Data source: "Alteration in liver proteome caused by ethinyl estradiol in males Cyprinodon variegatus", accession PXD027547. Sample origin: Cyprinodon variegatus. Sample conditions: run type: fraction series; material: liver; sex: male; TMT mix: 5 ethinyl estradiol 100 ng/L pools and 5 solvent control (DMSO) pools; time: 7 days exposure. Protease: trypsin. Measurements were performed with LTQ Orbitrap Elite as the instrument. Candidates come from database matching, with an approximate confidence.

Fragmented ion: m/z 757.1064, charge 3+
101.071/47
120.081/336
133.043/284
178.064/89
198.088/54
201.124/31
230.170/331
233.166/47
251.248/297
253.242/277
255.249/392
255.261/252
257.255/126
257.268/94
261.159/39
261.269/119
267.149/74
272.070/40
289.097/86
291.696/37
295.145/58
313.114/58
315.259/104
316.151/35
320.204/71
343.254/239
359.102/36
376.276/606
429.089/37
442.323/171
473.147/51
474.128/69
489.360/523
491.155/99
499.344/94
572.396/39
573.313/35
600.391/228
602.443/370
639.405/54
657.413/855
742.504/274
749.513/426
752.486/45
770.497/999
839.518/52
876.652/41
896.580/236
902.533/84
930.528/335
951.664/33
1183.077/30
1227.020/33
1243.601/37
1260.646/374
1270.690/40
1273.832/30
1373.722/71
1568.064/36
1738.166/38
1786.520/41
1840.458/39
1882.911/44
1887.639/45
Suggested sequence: (tmt)-IVGTGLC(cam)QSDLFFLLK(tmt) (0.99)
Monoisotopic mass: 2268.2958 Da
Mass error: +0.7 ppm
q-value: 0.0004
Residues whose order the peaks leave open: Q8-D10
Explained peaks: 376.276 -> y1, 489.360 -> y2, 602.443 -> y3, 749.513 -> y4, 896.580 -> y5, 343.254 -> b1, 442.323 -> b2, 499.344 -> b3, 600.391 -> b4, 657.413 -> b5, 770.497 -> b6, 930.528 -> b7, 1260.646 -> b10, 1373.722 -> b11, 639.405 -> b5-H2O, 752.486 -> b6-H2O, 315.259 -> a1, 572.396 -> a4, 742.504 -> a6, 902.533 -> a7, 233.166 -> LF-CO internal, 261.159 -> LF internal, 267.149 -> FF-CO internal, 289.097 -> C(cam)Q internal, 295.145 -> FF internal, 316.151 -> SDL internal, 491.155 -> C(cam)QSD internal, 101.071 -> Q immonium, 120.081 -> F immonium, 133.043 -> C(cam) immonium, 230.170 -> intact tag